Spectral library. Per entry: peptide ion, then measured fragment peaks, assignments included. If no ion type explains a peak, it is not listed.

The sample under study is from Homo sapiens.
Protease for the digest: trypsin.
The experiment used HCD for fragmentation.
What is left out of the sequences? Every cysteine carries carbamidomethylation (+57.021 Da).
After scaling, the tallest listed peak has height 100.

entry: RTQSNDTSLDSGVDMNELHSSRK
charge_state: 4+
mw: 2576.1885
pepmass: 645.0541
mz: [129.102, 173.129, 201.123, 229.119, 351.663, 386.216, 436.696, 477.277, 551.278, 587.288, 608.791, 658.327, 686.834, 702.316, 727.428, 730.350, 778.862, 779.355, 785.350, 787.865, 803.365, 844.406, 872.386, 887.924, 890.396, 970.503, 1216.576]
I: [30, 57, 47, 22, 14, 20, 27, 23, 30, 13, 56, 17, 52, 51, 15, 94, 19, 24, 12, 100, 24, 25, 45, 29, 59, 14, 13]
ann: ["y1-18", "internal SL-28", "internal SL", "internal LD", "b6(2+)", "b3", "b8-18(2+)", "y4", "y9(2+)", "b5", "y10(2+)", "y11(2+)", "y12(2+)", "b6", "y6", "y13(2+)", "y14-18(2+)", "y14-17(2+)", "b7-18", "y14(2+)", "b7", "y15(2+)", "b8-18", "y16(2+)", "b8", "y8", "y10"]
ID confidence: 99%

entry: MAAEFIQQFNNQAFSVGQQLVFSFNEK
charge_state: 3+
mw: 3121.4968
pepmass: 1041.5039
mz: [101.071, 120.081, 147.112, 175.090, 186.087, 201.086, 203.084, 257.124, 272.124, 274.121, 276.155, 314.145, 348.155, 373.172, 390.198, 403.164, 419.192, 427.230, 522.237, 537.266, 550.232, 624.298, 635.323, 663.316, 771.365, 791.373, 870.433, 919.430, 983.518, 1066.500, 1111.577, 1296.657, 1395.726, 1482.756]
I: [12, 50, 11, 11, 14, 11, 21, 12, 10, 27, 11, 25, 15, 11, 40, 28, 14, 12, 12, 31, 35, 74, 10, 34, 100, 18, 51, 18, 35, 12, 17, 56, 10, 16]
ann: ["immonium Q", "immonium F", "y1", "a2", "internal GQ", "internal AE", "b2", "internal QQ", "internal AAE", "b3", "y2", "internal NQA", "internal AEF", "y3-17", "y3", "b4", "internal AAEF", "internal GQQL", "a5", "y4", "b5", "y5", "a6", "b6", "y6", "b7", "y7", "b8", "y8", "b9", "y9", "y11", "y12", "y13"]
ID confidence: 99%